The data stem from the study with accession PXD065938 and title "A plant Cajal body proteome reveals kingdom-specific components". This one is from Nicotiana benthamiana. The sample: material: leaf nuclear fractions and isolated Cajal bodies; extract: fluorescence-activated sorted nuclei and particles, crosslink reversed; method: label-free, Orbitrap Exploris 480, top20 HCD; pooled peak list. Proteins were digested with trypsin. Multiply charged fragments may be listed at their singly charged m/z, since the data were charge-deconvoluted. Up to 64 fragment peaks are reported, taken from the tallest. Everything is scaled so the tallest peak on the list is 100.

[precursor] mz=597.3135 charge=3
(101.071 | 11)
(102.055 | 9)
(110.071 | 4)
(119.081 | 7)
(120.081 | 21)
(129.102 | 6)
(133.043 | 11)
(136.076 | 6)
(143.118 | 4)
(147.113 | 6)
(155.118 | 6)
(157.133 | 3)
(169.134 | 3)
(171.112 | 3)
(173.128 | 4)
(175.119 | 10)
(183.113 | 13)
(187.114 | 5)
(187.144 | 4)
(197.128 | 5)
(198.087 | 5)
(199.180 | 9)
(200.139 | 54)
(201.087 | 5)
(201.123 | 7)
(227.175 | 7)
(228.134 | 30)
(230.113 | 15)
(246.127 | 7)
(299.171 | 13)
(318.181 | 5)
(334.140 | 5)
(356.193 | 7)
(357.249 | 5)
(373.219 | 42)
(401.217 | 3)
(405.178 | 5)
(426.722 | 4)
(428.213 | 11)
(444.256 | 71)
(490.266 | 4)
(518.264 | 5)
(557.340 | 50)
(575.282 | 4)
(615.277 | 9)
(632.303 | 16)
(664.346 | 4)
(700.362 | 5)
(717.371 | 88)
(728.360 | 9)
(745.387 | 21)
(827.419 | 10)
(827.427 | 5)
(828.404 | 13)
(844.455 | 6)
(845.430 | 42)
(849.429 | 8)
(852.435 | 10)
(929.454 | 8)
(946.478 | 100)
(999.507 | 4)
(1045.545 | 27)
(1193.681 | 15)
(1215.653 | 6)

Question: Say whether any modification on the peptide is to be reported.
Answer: Yes (carbamidomethylation on C11).

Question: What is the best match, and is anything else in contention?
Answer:
  NLAEFGIVTQC[+57.0215]IAPTR (99%)

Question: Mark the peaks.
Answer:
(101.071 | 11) immonium Q
(102.055 | 9) immonium E
(110.071 | 4) ?
(119.081 | 7) ?
(120.081 | 21) immonium F
(129.102 | 6) ?
(133.043 | 11) immonium C(cam)
(136.076 | 6) ?
(143.118 | 4) internal GI-CO
(147.113 | 6) ?
(155.118 | 6) ?
(157.133 | 3) ?
(169.134 | 3) ?
(171.112 | 3) internal GI
(173.128 | 4) internal VT-CO
(175.119 | 10) y1
(183.113 | 13) internal VT-H2O
(187.114 | 5) y3 2+
(187.144 | 4) ?
(197.128 | 5) ?
(198.087 | 5) ?
(199.180 | 9) ?
(200.139 | 54) a2
(201.087 | 5) internal AE
(201.123 | 7) internal VT
(227.175 | 7) ?
(228.134 | 30) b2
(230.113 | 15) internal TQ
(246.127 | 7) ?
(299.171 | 13) b3
(318.181 | 5) internal FGI
(334.140 | 5) internal EFG
(356.193 | 7) y3-NH3
(357.249 | 5) ?
(373.219 | 42) y3
(401.217 | 3) ?
(405.178 | 5) internal AEFG
(426.722 | 4) ?
(428.213 | 11) b4
(444.256 | 71) y4
(490.266 | 4) ?
(518.264 | 5) ?
(557.340 | 50) y5
(575.282 | 4) b5
(615.277 | 9) b6-NH3
(632.303 | 16) b6
(664.346 | 4) ?
(700.362 | 5) ?
(717.371 | 88) y6
(728.360 | 9) b7-NH3
(745.387 | 21) b7
(827.419 | 10) y7-H2O
(827.427 | 5) b8-NH3
(828.404 | 13) y7-NH3
(844.455 | 6) b8
(845.430 | 42) y7
(849.429 | 8) ?
(852.435 | 10) ?
(929.454 | 8) y8-NH3
(946.478 | 100) y8
(999.507 | 4) ?
(1045.545 | 27) y9
(1193.681 | 15) ?
(1215.653 | 6) y11

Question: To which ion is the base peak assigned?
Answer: The ion at m/z 946.478 is y8, corresponding to the last 8 residues (TQCIAPTR), charge 1+.

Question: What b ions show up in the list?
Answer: b2, b3, b4, b5, b6, b7 and b8.